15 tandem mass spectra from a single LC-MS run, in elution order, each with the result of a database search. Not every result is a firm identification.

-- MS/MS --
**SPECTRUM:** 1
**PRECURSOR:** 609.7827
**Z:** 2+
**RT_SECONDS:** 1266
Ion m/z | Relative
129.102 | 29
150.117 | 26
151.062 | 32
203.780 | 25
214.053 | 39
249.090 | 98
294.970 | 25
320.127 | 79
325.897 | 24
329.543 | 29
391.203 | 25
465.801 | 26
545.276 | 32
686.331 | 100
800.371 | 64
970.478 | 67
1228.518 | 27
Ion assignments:
m/z 686.331: y6
m/z 800.371: y7 +N
m/z 970.478: y9 +AV
m/z 249.090: b2 +TM[Oxidation]
m/z 320.127: b3 +A
m/z 129.102: y1-H2O
Proposed peptide: TM[Oxidation]AVNPAC[Carbamidomethyl]NPK 0.90
Elemental formula: C49H83N15O17S2; Protein match: Extra-cytoplasmic Solute Receptor protein (bug, Q1LR19); Peptide ends: one end was not made by the enzyme; Order not fixed by the main ion series: T1-M2, P6-K11

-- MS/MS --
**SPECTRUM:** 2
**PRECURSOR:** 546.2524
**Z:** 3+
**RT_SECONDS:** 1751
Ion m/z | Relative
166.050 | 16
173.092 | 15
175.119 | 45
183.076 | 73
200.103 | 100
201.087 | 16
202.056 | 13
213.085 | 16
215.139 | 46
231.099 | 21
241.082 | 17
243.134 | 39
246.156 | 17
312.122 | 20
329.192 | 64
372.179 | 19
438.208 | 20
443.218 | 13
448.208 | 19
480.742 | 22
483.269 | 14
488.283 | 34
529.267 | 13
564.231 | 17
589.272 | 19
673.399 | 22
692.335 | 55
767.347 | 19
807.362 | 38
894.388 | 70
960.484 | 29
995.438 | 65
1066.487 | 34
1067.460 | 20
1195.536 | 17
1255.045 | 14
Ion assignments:
m/z 529.267: y4
m/z 692.335: y5 +Y
m/z 807.362: y6 +D
m/z 894.388: y7 +S
m/z 995.438: y8 +T
m/z 1066.487: y9 +A
m/z 1195.536: y10 +E
m/z 200.103: b2 +AQ
m/z 183.076: b2-NH3
m/z 173.092: internal-AT
m/z 201.087: internal-EA
m/z 215.139: internal-IE-CO
m/z 243.134: internal-IE
m/z 372.179: internal-IEE
Proposed peptide: AQIEEATSDYD[Dehydrated]REK 0.55; AQIEEATSDYDRE[Dehydrated]K 0.30; something unlisted 0.15
The peaks do not settle the modification site.
Protein match: Chaperonin GroEL (groEL, Q1LQS4)

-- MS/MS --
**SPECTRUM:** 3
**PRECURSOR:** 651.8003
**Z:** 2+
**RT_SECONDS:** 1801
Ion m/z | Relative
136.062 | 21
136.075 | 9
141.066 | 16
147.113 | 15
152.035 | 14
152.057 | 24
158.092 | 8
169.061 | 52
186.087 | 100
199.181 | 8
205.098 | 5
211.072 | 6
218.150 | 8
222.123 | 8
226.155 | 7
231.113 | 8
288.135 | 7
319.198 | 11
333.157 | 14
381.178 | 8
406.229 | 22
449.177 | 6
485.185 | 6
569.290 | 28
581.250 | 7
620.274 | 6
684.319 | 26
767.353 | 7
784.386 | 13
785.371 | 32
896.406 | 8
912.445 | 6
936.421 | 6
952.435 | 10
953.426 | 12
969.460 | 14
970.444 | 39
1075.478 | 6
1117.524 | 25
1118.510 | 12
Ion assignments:
m/z 147.113: y1 +K
m/z 218.150: y2 +A
m/z 319.198: y3 +T
m/z 406.229: y4 +S
m/z 569.290: y5 +Y
m/z 684.319: y6 +N[Deamidated]
m/z 785.371: y7 +T
m/z 970.444: y9 +GQ
m/z 1117.524: y10 +F
m/z 186.087: b2 +GQ
m/z 333.157: b3 +F
m/z 767.353: y7-H2O
m/z 896.406: y8-NH3
m/z 952.435: y9-H2O
m/z 953.426: y9-NH3
m/z 169.061: b2-NH3
m/z 158.092: a2
m/z 205.098: internal-FG
m/z 136.075: immonium Y
Proposed peptide: GQFGQTN[Deamidated]YSTAK 0.98
Elemental formula: C56H83N15O21; Protein match: Acetoacetyl-CoA reductase (phaB, Q1LNN5); Order not fixed by the main ion series: G1-Q2, G4-Q5

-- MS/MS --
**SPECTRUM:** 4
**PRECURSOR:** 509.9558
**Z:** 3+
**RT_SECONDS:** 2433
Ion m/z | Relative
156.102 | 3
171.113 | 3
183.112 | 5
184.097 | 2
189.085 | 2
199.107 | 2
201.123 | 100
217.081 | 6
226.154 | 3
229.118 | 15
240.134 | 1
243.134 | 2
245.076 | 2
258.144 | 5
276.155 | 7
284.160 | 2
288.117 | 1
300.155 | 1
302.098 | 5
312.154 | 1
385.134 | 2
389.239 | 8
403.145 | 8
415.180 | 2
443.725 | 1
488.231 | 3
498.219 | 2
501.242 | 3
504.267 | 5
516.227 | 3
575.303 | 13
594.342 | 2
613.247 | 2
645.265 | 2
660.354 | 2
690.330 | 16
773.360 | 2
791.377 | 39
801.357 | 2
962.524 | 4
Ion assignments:
m/z 962.524: y8
m/z 594.342: y10^2+ +PK
m/z 240.134: b3 +AAP
Proposed peptide: AAPTPKPLKDTFNK 0.50; something unlisted 0.50

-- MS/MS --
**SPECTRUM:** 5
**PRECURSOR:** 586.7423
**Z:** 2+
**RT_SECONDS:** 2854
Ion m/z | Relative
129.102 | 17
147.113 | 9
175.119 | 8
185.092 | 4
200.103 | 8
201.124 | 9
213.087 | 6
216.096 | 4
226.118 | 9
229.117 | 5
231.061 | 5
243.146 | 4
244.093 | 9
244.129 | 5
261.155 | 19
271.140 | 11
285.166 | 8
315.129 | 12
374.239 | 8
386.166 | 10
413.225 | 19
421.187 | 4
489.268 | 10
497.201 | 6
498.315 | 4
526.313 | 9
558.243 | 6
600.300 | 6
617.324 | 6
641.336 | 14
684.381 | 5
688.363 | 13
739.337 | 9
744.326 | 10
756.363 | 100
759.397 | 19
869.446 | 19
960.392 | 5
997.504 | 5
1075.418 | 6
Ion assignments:
m/z 175.119: y1 +R
m/z 421.187: y3 +MD
m/z 558.243: y4 +H
m/z 744.326: y5 +W
m/z 960.392: y7 +TD
m/z 1075.418: y8 +D
m/z 213.087: b2 +PD
m/z 185.092: a2
Proposed peptide: PDTDWHMDR 0.90
Elemental formula: C49H69N15O17S; Protein match: N-Formylglutamate amidohydrolase (hutG1, Q1LJF3); Peptide ends: one end was not made by the enzyme; Order not fixed by the main ion series: T3-D4, M7-D8

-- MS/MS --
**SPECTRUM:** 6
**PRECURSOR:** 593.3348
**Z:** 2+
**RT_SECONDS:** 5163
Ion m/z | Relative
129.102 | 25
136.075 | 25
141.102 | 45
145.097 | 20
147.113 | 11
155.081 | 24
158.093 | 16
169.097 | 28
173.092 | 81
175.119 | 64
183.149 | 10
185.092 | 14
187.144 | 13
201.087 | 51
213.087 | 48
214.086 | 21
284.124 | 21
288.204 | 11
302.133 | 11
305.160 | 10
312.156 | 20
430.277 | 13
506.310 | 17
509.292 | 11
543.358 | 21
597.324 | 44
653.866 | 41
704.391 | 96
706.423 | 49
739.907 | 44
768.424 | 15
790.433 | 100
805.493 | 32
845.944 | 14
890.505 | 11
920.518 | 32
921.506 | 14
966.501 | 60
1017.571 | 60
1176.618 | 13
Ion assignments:
m/z 175.119: y1 +R
m/z 430.277: y4 +LAA
m/z 543.358: y5 +L
m/z 706.423: y6 +Y
m/z 805.493: y7 +V
m/z 920.518: y8 +D
m/z 1017.571: y9 +P
m/z 509.292: y9^2+
m/z 169.097: b2 +PA
m/z 158.093: y1-NH3
m/z 141.102: a2
m/z 284.124: internal-APD
m/z 312.156: internal-PDV
m/z 136.075: immonium Y
Proposed peptide: PAPDVYLLAAR 0.99
Elemental formula: C55H88N14O15; Protein match: HAD-superfamily hydrolase, subfamily IA (Rmet_0110, Q1LS80); Order not fixed by the main ion series: P1-A2, L8-A10

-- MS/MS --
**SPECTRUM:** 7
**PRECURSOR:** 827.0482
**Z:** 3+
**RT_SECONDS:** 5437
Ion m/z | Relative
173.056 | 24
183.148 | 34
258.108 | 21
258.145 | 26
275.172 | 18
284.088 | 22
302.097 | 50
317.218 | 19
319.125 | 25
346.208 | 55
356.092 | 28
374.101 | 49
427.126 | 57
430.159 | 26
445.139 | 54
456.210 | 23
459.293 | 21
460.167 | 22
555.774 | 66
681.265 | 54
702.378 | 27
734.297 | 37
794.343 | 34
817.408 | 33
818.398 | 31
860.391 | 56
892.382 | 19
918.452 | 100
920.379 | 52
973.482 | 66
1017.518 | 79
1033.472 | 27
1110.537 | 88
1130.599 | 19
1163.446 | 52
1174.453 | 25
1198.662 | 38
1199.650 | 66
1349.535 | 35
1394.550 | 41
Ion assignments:
m/z 275.172: y2 +QK
m/z 346.208: y3 +A
m/z 459.293: y4 +I
m/z 702.378: y6 +DQ
m/z 817.408: y7 +D
m/z 918.452: y8 +T
m/z 1017.518: y9 +V
m/z 1130.599: y10 +I
m/z 173.056: b2 +N[Deamidated]G
m/z 302.097: b3 +E
m/z 430.159: b4 +Q
m/z 1163.446: b10
m/z 1349.535: b11 +W
m/z 258.145: y2-NH3
m/z 284.088: b3-H2O
m/z 456.210: internal-PDDK
m/z 460.167: internal-TDDQ
m/z 734.297: internal-PDDKYD
Proposed peptide: N[Deamidated]GEQPDDKYDWIVTDDQIAQK 0.98
Elemental formula: C107H159N27O41; Protein match: Periplasmic L-asparaginase II (ansB, Q1LN10); Order not fixed by the main ion series: N1-G2, P5-D10, D16-Q17, Q20-K21

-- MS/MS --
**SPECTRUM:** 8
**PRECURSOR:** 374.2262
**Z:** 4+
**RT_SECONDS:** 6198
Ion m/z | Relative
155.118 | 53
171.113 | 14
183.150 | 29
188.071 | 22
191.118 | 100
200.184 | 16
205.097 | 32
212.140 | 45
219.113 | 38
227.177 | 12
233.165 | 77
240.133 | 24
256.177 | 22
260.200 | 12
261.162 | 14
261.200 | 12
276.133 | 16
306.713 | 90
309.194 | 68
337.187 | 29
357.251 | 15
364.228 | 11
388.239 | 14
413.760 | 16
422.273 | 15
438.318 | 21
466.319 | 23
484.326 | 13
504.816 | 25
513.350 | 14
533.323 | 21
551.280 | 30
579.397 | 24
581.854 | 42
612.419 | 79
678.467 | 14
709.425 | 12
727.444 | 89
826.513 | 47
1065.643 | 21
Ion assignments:
m/z 260.200: y2 +IK
m/z 357.251: y3 +P
m/z 513.350: y4 +R
m/z 612.419: y5 +V
m/z 306.713: y5^2+
m/z 727.444: y6 +D
m/z 364.228: y6^2+
m/z 826.513: y7 +V
m/z 413.760: y7^2+
m/z 504.816: y9^2+ +S[Dehydrated]L
m/z 1065.643: y10 +G
m/z 533.323: y10^2+
m/z 581.854: y11^2+ +P
m/z 388.239: y11^3+
m/z 219.113: b2 +AF
m/z 709.425: y6-H2O
m/z 191.118: a2
m/z 233.165: internal-FL-CO
m/z 240.133: internal-GS[Dehydrated]L
m/z 256.177: internal-VR
m/z 261.162: internal-FL
m/z 337.187: internal-LPGS[Dehydrated]
m/z 551.280: internal-PGS[Dehydrated]LVD
Proposed peptide: AFLPGS[Dehydrated]LVDVRPIK 0.85; something unlisted 0.15
Elemental formula: C71H116N18O17; Protein match: 30S ribosomal protein S1 (rpsA, Q1LQG8); Order not fixed by the main ion series: A1-F2, S6-L7, I13-K14

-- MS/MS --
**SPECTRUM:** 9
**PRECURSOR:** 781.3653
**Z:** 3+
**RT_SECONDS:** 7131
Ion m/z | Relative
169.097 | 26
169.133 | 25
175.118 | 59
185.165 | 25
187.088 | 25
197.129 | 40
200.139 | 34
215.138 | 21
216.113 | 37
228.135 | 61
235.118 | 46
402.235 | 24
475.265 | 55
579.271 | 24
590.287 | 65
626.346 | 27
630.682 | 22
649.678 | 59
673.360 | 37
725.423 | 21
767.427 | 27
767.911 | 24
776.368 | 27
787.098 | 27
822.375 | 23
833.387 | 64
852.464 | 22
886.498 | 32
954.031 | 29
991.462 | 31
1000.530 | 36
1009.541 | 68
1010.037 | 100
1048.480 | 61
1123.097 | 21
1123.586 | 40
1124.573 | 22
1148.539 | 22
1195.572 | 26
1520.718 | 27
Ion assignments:
m/z 175.118: y1 +R
m/z 475.265: y4 +ATQ
m/z 590.287: y5 +N[Deamidated]
m/z 776.368: y6 +W
m/z 833.387: y7 +G
m/z 991.462: y9 +GT
m/z 1048.480: y10 +G
m/z 1195.572: y11 +F
m/z 1520.718: y14 +PVE
m/z 822.375: b7
m/z 216.113: a2
Proposed peptide: GWSAPHWPVEFGGTGWN[Deamidated]ATQR 0.90
Elemental formula: C108H144N30O30; Protein match: Acyl-CoA dehydrogenase (Rmet_0944, Q1LPU6); Order not fixed by the main ion series: G1-W7, P8-E10, G13-T14, A18-Q20

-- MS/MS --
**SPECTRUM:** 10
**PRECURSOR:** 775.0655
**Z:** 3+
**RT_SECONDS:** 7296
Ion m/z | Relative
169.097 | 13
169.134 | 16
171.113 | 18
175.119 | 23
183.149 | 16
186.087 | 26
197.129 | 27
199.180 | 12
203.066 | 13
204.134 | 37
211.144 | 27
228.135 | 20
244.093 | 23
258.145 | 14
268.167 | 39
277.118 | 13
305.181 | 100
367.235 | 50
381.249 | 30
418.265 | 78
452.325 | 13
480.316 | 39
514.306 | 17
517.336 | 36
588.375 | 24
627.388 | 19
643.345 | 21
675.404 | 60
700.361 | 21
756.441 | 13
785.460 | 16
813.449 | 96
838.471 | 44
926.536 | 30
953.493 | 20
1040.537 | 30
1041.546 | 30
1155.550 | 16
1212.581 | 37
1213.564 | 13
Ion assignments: none made
Proposed peptide: no reliable match

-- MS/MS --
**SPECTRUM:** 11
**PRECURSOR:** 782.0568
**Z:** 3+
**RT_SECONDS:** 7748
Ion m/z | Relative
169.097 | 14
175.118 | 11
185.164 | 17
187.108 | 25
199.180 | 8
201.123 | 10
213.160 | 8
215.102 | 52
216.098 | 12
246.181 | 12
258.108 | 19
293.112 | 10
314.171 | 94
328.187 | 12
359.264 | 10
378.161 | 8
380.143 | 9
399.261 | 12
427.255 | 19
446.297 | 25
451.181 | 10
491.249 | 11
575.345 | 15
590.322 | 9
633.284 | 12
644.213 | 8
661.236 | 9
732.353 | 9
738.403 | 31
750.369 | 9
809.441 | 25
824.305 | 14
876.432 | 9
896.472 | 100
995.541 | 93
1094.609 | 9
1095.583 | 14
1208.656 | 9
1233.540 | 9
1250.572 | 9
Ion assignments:
m/z 246.181: y2 +VK
m/z 359.264: y3 +L
m/z 446.297: y4 +S
m/z 575.345: y5 +E
m/z 738.403: y6 +Y
m/z 809.441: y7 +A
m/z 896.472: y8 +S
m/z 995.541: y9 +V
m/z 1094.609: y10 +V
m/z 1208.656: y11 +N
m/z 215.102: b2 +VD
m/z 314.171: b3 +V
m/z 427.255: b4 +I
m/z 590.322: b5 +Y
m/z 187.108: a2
m/z 399.261: a4
m/z 185.164: internal-VI-CO
m/z 201.123: internal-SL
m/z 213.160: internal-VI
m/z 293.112: internal-YE
m/z 328.187: internal-DVI
m/z 380.143: internal-YTN[Deamidated]
m/z 451.181: internal-SAYE
m/z 491.249: internal-DVIY
Proposed peptide: VDVIYTN[Deamidated]TDNNVVSAYESLVK 0.55; VDVIYTNTDN[Deamidated]NVVSAYESLVK 0.30; VDVIYTNTDNN[Deamidated]VVSAYESLVK 0.10
The peaks do not settle the modification site.
Protein match: ABC transporter, periplasmic substrate-binding protein (Rmet_1211, Q1LP29)

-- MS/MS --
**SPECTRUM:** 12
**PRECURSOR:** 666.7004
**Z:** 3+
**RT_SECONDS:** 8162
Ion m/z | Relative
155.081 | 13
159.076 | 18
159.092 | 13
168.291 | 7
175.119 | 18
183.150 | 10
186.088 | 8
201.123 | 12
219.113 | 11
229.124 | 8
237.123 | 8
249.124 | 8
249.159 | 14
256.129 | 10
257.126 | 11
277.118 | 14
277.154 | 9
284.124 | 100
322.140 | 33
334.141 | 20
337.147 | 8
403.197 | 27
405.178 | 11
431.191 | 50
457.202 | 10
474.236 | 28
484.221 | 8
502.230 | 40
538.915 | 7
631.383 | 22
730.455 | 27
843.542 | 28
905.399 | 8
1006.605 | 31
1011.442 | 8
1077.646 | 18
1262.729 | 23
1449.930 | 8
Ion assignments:
m/z 175.119: y1 +R
m/z 631.383: y5
m/z 730.455: y6 +V
m/z 843.542: y7 +L
m/z 1006.605: y8 +Y
m/z 1077.646: y9 +A
m/z 1262.729: y12 +GGA
m/z 159.076: b2 +SA
m/z 322.140: b3 +Y
m/z 186.088: internal-GGA
m/z 257.126: internal-GGAA
Proposed peptide: SAYLMAVGGAAYLVSK[Carbamidomethyl]AIR 0.70; something unlisted 0.30

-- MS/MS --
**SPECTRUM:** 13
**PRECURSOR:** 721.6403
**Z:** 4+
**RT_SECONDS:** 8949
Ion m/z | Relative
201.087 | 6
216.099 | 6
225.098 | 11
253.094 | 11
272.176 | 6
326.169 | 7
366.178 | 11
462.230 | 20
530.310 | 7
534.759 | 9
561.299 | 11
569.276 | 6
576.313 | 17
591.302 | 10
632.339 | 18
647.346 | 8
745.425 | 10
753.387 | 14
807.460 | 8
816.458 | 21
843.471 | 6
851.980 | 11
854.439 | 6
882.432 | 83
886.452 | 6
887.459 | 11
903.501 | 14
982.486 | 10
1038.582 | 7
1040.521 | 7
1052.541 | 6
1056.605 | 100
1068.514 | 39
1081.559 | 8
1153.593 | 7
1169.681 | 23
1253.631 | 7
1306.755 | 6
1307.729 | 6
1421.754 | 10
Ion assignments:
m/z 462.230: y4
m/z 561.299: y5 +V
m/z 632.339: y6 +A
m/z 745.425: y7 +L
m/z 1056.605: y10 +PTL
m/z 1169.681: y11 +L
m/z 1306.755: y12 +H
m/z 816.458: y15^2+ +PLN[Deamidated]
m/z 851.980: y16^2+ +A
m/z 569.276: b5
m/z 753.387: b7 +LA
m/z 882.432: b8 +E
m/z 1068.514: b9 +W
m/z 534.759: b9^2+
m/z 591.302: b10^2+ +L
m/z 1038.582: y10-H2O
m/z 807.460: y15-H2O^2+
m/z 843.471: y16-NH3^2+
m/z 854.439: a8
m/z 1040.521: a9
m/z 201.087: internal-AE
m/z 225.098: internal-N[Deamidated]H-CO
m/z 253.094: internal-N[Deamidated]H
m/z 326.169: internal-PLN[Deamidated]
m/z 366.178: internal-LN[Deamidated]H
m/z 576.313: internal-PLN[Deamidated]HL
Proposed peptide: ADRPELAEWLAPLN[Deamidated]HLPTLLAVSAER 0.90
Elemental formula: C130H207N35O39; Protein match: Porphobilinogen deaminase (hemC, Q1LJQ4); Order not fixed by the main ion series: A1-E5, L6-A7, P12-N14, P17-L19, S23-R26

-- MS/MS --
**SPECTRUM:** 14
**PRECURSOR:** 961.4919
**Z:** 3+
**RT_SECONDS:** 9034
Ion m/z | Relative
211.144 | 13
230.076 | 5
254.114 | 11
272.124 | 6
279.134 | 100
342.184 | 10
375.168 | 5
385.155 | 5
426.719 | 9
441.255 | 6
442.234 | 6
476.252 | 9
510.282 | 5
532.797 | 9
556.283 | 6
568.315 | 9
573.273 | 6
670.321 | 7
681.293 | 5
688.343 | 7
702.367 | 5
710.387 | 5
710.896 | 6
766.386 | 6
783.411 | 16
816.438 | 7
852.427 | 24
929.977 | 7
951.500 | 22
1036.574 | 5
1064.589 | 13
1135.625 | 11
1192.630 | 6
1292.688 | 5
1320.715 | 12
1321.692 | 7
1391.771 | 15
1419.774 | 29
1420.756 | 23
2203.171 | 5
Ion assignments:
m/z 702.367: y7
m/z 230.076: b3 +GDG
m/z 556.283: y5-H2O
m/z 279.134: y5-NH3^2+
m/z 272.124: internal-DGV
Proposed peptide: GDGVPVTTLIDLAAGTQ[Deamidated]IAHTFAGAAEQR via the M+1 peak 0.20; GDGVPVTTLIDLAAGTQIAHTFAGAAEQ[Deamidated]R via the M+1 peak 0.15; MTM[Oxidation]TQDSRPLLTLNPGHVSLDDLRR 0.10; GDGVPVTTLIDLAAGTQIAHTFAGAAEQR via the M+2 peak 0.05; something unlisted 0.50

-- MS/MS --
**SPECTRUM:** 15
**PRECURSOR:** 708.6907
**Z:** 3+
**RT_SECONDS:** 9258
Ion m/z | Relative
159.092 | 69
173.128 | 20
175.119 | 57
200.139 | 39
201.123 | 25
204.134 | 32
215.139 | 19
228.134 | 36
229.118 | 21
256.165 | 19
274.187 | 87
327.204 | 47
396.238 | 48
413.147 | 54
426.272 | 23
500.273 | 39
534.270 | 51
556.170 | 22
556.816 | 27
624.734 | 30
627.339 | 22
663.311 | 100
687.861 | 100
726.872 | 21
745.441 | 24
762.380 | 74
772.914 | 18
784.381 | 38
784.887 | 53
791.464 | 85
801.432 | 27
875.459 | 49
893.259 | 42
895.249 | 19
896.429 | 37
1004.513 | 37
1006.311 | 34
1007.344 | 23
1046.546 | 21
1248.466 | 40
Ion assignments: none made
Proposed peptide: no reliable match

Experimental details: Species sampled: Cupriavidus metallidurans CH34. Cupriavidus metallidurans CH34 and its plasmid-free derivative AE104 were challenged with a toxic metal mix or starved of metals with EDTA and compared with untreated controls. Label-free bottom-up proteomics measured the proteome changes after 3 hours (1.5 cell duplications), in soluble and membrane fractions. Sample details: medium: Tris-buffered mineral salt medium with sodium gluconate. Proteins were proteolysed with trypsin. Instrument: Orbitrap Exploris 480; fragmentation: HCD.